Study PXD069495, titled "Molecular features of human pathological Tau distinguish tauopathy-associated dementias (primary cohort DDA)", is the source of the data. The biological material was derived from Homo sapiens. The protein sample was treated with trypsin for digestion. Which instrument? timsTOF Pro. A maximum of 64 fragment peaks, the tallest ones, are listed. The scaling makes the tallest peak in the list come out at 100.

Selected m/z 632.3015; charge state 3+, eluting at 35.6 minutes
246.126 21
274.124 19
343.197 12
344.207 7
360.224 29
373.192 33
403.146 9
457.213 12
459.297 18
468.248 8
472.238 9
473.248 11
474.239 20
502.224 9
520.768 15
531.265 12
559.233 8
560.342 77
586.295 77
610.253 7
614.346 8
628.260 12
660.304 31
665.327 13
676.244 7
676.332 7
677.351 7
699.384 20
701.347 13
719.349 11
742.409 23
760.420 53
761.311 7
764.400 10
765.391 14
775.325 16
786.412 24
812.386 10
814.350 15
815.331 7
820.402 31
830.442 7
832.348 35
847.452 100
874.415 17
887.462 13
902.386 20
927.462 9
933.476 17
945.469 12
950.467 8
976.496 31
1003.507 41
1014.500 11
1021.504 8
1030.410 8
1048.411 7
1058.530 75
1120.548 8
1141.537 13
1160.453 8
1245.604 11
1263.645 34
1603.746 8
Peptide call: C[Propionamide]VVTGEDGSESEATVNVK - secure, 99%
PTMs: propionamide on C1
Formula: C76H127N21O33S
Share of listed intensity explained: 47%
Bond coverage: 13 of 17
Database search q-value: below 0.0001
Protein match: Neural cell adhesion molecule 1 (NCAM1, P13591)
Location: 96-113
Organism: Homo sapiens
Observed mass: 1893.883 Da
Residues the ladder does not order: C1-V2, E12-A13, N16-K18
Labelled peaks:
- 360.22: y3
- 459.30: y4
- 560.34: y5
- 760.42: y7
- 847.45: y8
- 976.50: y9
- 1120.55: y11
- 274.12: b2
- 373.19: b3
- 474.24: b4
- 531.27: b5
- 660.30: b6
- 775.33: b7
- 832.35: b8
- 343.20: y3-NH3
- 614.35: y6-NH3
- 742.41: y7-H2O
- 1603.75: y16-H2O
- 814.35: b8-H2O
- 1030.41: b10-H2O
- 246.13: a2
- 403.15: internal TGED